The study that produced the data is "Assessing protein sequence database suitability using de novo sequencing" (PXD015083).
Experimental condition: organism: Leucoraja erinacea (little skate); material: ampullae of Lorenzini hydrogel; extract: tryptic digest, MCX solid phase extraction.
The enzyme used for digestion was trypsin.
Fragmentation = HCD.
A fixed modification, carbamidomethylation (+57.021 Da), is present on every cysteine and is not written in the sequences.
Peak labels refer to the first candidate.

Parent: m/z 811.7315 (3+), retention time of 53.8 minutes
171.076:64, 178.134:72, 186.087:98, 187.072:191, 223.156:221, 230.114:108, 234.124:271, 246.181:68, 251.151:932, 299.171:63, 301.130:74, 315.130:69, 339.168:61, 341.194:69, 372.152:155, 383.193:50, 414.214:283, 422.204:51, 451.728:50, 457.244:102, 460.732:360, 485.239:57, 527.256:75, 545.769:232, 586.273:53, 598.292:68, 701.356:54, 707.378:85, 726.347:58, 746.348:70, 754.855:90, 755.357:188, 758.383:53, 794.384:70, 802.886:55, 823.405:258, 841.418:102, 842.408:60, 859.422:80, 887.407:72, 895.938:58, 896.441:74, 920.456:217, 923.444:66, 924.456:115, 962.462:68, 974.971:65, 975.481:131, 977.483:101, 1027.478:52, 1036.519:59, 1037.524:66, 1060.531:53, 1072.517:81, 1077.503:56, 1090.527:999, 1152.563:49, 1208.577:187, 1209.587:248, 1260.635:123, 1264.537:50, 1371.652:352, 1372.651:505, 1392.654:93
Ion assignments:
341.194  y3 +HGK
527.256  y5 +GE
598.292  y6 +A
726.347  y8 +GA
823.405  y9 +P
920.456  y10 +P
460.732  y10++
977.483  y11 +G
1090.527  y12 +P[+15.9949]
545.769  y12++
1260.635  y14 +GL
895.938  y19++
924.456  y20++ +G
974.971  y21++ +T
187.072  b2 +GE
315.130  b3 +Q
372.152  b4 +G
485.239  b5 +I
586.273  b6 +T
841.418  b9 +GPT
451.728  y10-H2O++
1072.517  y12-H2O
1371.652  y15-NH3
1027.478  b11-H2O
457.244  a5
171.076  internal P[+15.9949]G
186.087  internal QG
299.171  internal QGI
422.204  internal P[+15.9949]GPPG
896.441  y19++ 13C
975.481  y21++ 13C
1372.651  y15-NH3 13C
Peptide call: GEQGITGPTGFQGLP[+15.9949]GPPGAAGEHGK
Confidence in the match: fairly confident
Elemental formula: C105H161N31O36 | Precursor error: +0.3 ppm | Bonds covered: 16 of 25 | From protein: Col1a1 (Col1a1, D0PQG1) | Measured neutral mass: 2432.173 Da